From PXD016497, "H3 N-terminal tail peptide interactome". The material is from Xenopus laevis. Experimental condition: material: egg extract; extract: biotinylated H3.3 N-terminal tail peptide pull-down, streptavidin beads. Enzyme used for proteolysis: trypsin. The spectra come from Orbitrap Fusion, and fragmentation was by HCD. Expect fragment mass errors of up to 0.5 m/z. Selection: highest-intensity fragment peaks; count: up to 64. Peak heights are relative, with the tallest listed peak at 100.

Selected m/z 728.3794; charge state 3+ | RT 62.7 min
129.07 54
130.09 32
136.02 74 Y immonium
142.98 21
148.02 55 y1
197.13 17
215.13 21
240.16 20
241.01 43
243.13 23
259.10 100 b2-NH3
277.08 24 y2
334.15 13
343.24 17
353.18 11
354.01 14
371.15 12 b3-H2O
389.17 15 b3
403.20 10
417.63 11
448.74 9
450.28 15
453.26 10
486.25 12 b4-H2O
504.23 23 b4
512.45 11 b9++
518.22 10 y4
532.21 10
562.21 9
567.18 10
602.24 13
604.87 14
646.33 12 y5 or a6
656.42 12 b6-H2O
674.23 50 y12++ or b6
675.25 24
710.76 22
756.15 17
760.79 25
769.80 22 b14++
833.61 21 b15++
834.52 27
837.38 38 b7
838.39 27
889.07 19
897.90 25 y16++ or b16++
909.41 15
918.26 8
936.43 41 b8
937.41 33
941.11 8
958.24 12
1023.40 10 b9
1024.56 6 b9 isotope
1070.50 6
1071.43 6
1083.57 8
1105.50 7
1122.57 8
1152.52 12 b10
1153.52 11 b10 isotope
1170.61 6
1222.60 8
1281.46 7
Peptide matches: {"KFLDGIYVSEKGTVQQLEE": "99%"}
Mods: none
Chemical formula: C98H155N23O33
Calculated mass: 2182.1158 Da
Precursor error: +0.3 ppm
Bond coverage: 10 of 18
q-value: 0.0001
Observed mass: 2182.116 Da
Stretches of unproven order: K1-L3, G5-Y7, K11-V14, Q16-L17